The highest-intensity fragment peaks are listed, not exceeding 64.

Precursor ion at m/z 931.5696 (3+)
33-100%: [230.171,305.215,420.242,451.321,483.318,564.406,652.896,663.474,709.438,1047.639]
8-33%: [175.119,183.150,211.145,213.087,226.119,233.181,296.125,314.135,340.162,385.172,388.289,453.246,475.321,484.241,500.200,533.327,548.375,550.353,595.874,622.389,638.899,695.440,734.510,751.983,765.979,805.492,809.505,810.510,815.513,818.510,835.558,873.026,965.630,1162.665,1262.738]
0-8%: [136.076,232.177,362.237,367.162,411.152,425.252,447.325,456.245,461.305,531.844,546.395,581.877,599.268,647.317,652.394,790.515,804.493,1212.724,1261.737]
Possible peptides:
#1 (+304.21)-DIK(+304.21)PQNLLVDPDTAVLK(+304.21) selected as M+1 90%
Elemental formula: C108[13C]21H218N24[15N]6O36; Monoisotopic mass: 2790.6677 Da; Measured neutral mass: 2791.687 Da (M+1 peak); Order not shown by the fragments: P11-D12
Fragment assignments: 213.087 DP internal, 226.119 PQ internal, 296.125 PDT-18 internal, 305.215 tag ion, 314.135 PDT internal, 340.162 PQN internal, 385.172 PDTA internal, 420.242 b1, 451.321 y1, 453.246 PQNL internal, 483.318 b3(2+), 484.241 PDTAV internal, 531.844 b4(2+), 533.327 b2, 546.395 y2-18, 564.406 y2, 595.874 b5(2+), 652.896 b6(2+), 663.474 y3, 709.438 b7(2+), 734.510 y4, 765.979 b8(2+), 815.513 b9(2+), 835.558 y5, 873.026 b10(2+), 965.630 b3, 1047.639 y7, 1162.665 y8, 1261.737 y9, 1262.738 y9 13C

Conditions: Sample: Rattus norvegicus. Conditions of this sample: material: whole brain. The sample was digested using trypsin. Fragmentation by HCD; spectra measured on Orbitrap Fusion.